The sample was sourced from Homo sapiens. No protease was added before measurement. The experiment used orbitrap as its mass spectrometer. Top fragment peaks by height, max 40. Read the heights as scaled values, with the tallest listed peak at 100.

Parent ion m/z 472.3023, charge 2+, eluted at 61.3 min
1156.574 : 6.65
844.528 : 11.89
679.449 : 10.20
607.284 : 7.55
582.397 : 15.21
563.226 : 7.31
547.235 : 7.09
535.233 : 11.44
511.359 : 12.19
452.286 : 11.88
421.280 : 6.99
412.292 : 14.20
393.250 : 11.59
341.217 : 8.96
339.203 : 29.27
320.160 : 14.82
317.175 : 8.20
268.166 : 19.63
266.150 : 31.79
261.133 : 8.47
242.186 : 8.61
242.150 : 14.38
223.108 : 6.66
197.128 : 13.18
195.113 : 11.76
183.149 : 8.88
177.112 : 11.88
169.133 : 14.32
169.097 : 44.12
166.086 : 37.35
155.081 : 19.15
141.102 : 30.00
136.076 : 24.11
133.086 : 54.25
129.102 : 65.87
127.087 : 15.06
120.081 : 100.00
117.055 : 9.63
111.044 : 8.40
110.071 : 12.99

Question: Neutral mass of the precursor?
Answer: The expression (m/z − 1.00728) × 2 evaluates to 942.590 Da.

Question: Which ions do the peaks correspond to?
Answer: 120.081 [Imm-F], 166.086 [y1], 169.133 [a2], 197.128 [b2], 242.150 [internal AVA], 268.166 [b3], 339.203 [internal PAVA], 393.250 [y3], 412.292 [internal VAIK], 452.286 [internal PAVAI], 679.449 [b7], 844.528 [y8]

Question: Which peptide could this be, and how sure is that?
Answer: VPAVAIKVF
Est. probability: 99%

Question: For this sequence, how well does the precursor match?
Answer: Calculation gives m/z 472.3024, hence an error of -0.2 ppm.

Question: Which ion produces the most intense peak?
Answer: The annotation at m/z 120.081 is Imm-F, which stands for the immonium ion of phenylalanine.

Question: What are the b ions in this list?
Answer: b2, b3 and b7.